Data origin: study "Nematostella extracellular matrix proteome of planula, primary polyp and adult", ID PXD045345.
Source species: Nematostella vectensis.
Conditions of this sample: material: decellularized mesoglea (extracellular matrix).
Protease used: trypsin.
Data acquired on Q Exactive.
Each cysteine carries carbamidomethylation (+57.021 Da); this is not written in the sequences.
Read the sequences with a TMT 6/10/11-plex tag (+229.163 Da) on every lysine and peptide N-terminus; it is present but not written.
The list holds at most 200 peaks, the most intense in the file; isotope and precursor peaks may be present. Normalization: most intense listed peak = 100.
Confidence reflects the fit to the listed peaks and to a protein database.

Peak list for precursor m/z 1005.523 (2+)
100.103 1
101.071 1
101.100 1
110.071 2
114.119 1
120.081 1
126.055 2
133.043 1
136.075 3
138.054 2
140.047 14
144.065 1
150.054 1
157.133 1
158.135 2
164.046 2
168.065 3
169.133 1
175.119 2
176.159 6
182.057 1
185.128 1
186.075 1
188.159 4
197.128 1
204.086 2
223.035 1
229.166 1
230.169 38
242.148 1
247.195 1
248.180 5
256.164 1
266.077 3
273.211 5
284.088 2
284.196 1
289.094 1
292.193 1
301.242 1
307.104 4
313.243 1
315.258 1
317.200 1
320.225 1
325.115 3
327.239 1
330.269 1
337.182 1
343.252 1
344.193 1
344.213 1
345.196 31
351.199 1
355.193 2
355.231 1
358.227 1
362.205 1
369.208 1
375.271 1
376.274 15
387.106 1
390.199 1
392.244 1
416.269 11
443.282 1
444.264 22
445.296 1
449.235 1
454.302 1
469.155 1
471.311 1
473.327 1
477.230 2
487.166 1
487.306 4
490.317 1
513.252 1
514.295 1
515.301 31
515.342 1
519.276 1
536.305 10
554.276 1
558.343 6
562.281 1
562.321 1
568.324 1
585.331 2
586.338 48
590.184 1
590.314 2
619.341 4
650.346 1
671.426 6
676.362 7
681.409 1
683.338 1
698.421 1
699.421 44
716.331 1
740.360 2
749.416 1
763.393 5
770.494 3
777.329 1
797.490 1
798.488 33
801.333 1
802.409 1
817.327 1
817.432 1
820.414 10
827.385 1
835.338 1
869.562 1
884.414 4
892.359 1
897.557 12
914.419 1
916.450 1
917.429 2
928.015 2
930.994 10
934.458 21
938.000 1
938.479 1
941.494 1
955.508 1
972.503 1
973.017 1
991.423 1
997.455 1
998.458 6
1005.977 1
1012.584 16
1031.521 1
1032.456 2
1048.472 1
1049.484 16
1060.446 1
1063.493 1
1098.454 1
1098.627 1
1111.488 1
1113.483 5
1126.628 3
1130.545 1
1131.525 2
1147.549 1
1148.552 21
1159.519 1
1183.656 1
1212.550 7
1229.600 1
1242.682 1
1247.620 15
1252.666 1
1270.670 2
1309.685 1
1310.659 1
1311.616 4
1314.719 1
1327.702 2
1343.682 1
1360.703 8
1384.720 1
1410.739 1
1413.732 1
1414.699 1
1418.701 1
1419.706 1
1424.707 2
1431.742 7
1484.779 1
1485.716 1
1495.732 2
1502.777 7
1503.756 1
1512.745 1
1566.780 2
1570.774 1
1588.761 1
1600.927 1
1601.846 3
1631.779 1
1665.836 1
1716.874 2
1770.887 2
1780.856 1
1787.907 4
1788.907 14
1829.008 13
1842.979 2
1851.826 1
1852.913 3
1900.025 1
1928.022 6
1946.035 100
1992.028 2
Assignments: C(cam) immonium (133.043), int(AL-CO) (157.133), int(AL) (185.128), intact tag (230.169), int(VAA) (242.148), int(AAL) (256.164), int(ALV) (284.196), a1 (317.200), b1 (345.196), int(VAAL) (355.231), y1 (376.274), a2 (416.269), b2 (444.264), a3 (487.306), b3 (515.301), y2-NH3 (519.276), y2 (536.305), a4 (558.343), b4-H2O (568.324), b4 (586.338), y3-CH4SO (619.341), a5 (671.426), y4-CH4SO (676.362), b5-H2O (681.409), y3 (683.338), b5 (699.421), y4 (740.360), y5-CH4SO (763.393), a6 (770.494), b6 (798.488), y6-CH4SO (820.414), y5 (827.385), a7 (869.562), y6 (884.414), b7 (897.557), y7-CH4SO (934.458), y7 (998.458), b8 (1012.584), y8-CH4SO (1049.484), a9 (1098.627), y8 (1113.483), b9 (1126.628), y9-CH4SO (1148.552), b10 (1183.656), y9 (1212.550), a11 (1242.682), y10-CH4SO (1247.620), b11-H2O (1252.666), b11 (1270.670), b12-H2O (1309.685), y10 (1311.616), b12 (1327.702), y11-CH4SO (1360.703), b13-CH4SO (1410.739), y11 (1424.707), y12-CH4SO (1431.742), y12 (1495.732), y13-CH4SO (1502.777), y13 (1566.780), b14-CH4SO (1570.774), y14-CH4SO (1601.846), y14 (1665.836)
Likeliest peptide: DVAALVVDNGSGM(+15.99)CK 0.99
Modified residues: oxidation on M13
Formula: C78[13C]8H146N20[15N]2O28S2
Calculated monoisotopic mass: 2009.0327 Da
Intensity explained: 62%
Bonds covered: 14 of 14
Stretches of unproven order: none